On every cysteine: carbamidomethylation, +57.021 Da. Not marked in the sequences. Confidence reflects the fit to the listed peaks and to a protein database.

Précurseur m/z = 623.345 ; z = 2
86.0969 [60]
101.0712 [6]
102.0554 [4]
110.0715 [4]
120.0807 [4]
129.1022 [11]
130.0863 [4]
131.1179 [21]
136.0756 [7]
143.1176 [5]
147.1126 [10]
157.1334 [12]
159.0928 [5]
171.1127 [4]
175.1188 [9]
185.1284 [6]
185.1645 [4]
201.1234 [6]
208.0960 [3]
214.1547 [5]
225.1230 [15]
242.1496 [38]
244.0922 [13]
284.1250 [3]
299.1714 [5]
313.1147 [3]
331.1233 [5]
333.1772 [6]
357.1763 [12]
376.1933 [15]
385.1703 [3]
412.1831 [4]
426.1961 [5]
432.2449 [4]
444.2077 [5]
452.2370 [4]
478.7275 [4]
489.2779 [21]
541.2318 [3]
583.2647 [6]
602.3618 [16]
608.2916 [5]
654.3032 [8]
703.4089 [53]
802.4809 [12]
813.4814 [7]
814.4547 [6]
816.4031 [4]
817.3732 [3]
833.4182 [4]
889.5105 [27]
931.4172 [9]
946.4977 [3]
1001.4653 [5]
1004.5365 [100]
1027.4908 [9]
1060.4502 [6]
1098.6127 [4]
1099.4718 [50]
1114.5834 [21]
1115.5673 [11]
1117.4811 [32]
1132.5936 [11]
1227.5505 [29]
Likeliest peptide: IQDSVTIISNR, 99%
Modifications: none
Elemental formula: C52H92N16O19
Matched intensity: 59%
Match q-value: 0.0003
Observed mass: 1244.675 Da
Order not fixed by the main ion series: S9-N10
Annotated peaks:
ion	m/z
immonium L/I	86.10
immonium Q	101.07
y1	175.12
internal-VT	201.12
a2	214.15
b2-NH3	225.12
b2	242.15
internal-QD	244.09
internal-QDS-H2O	313.11
internal-QDS	331.12
b3	357.18
y3	376.19
b4-H2O	426.20
b4	444.21
y4	489.28
y5	602.36
y6	703.41
y7	802.48
y8	889.51
y9	1004.54
y10-H2O	1114.58
y10-NH3	1115.57
y10	1132.59

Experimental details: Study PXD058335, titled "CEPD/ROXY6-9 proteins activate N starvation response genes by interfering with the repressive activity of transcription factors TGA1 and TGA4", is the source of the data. The specimen is from Arabidopsis thaliana. Sample details: strain: Col-0; material: root; treatment: biotin 150 µM, 1 h; extract: streptavidin pull-down of biotinylated proteins. The proteins were cleaved with trypsin. Analysis was carried out on Q Exactive HF. Fragment peaks have been charge-reduced to 1+ wherever their charge could be determined.